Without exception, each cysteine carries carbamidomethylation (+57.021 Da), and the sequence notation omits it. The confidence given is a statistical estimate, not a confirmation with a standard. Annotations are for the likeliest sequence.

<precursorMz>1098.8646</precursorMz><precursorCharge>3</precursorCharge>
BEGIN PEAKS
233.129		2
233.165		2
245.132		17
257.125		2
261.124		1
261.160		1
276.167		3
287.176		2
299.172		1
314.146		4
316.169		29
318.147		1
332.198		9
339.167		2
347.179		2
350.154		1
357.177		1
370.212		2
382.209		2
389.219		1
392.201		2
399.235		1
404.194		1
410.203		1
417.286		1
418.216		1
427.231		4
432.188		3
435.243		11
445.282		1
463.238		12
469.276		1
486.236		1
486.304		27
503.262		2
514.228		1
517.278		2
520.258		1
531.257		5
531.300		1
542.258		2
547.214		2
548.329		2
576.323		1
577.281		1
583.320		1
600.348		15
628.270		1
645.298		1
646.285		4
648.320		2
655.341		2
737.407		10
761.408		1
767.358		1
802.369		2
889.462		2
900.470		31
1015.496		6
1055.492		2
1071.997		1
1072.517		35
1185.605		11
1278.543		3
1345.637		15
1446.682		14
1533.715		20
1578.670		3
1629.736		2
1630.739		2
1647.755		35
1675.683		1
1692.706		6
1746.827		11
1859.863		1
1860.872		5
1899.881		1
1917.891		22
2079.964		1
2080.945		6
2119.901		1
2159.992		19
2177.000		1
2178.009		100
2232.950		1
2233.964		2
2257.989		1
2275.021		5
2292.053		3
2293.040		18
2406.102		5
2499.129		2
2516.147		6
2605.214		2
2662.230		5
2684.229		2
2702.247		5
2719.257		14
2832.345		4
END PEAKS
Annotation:
y(2) 276.167
y(4) 486.304
y(5) 600.348
y(6) 737.407
y(7) 900.470
y(8) 1015.496
y(9) 1072.517
y(10) 1185.605
y(11) 1345.637
y(12) 1446.682
y(13) 1533.715
y(13)^2+ 767.358
y(14) 1647.755
y(15) 1746.827
y(16) 1860.872
y(17) 1917.891
y(18) 2080.945
y(19) 2178.009
y(20) 2293.040
y(21) 2406.102
y(23) 2605.214
y(24) 2662.230
y(25) 2719.257
y(26) 2832.345
b(2) 245.132
b(3) 316.169
b(4) 463.238
b(5) 576.323
b(8) 761.408
b(9) 889.462
y(4)-NH3 469.276
y(5)-NH3 583.320
y(9)-NH3 1055.492
y(14)-H2O 1629.736
y(14)-NH3 1630.739
y(17)-H2O 1899.881
y(19)-H2O 2159.992
y(20)-H2O 2275.021
y(22)-H2O 2516.147
y(25)-NH3 2702.247
a(4) 435.243
a(5) 548.329
internal-PY-CO 233.129
internal-FI-CO 233.165
internal-GAQ 257.125
internal-PY 261.124
internal-FI 261.160
internal-IGGA 299.172
internal-GGAQ 314.146
internal-PYG 318.147
internal-IAF 332.198
internal-QID 357.177
internal-AFIG 389.219
internal-PYGN 432.188
internal-IAFI 445.282
internal-PYGNV 531.257
internal-PYGNVN 645.298
Likeliest peptide: MIAFIGGAQIDPYGNVNSTCIGDYHNPITR
Estimated probability: 99%
Elemental formula: C144H220N40O45S2 | Calculated monoisotopic mass: 3293.5598 Da | Precursor mass error: +3.7 ppm | Share of listed intensity explained: 88% | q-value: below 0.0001 | Protein match: CoA-transferase subunit beta (gctB, A0A0B7GUQ3) | Order not shown by the fragments: M1-I2, P27-I28, T29-R30

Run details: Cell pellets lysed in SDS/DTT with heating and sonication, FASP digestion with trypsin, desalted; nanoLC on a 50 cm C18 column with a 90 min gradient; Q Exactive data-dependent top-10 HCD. The peptides come from proteins digested with trypsin. Acquired on Q Exactive.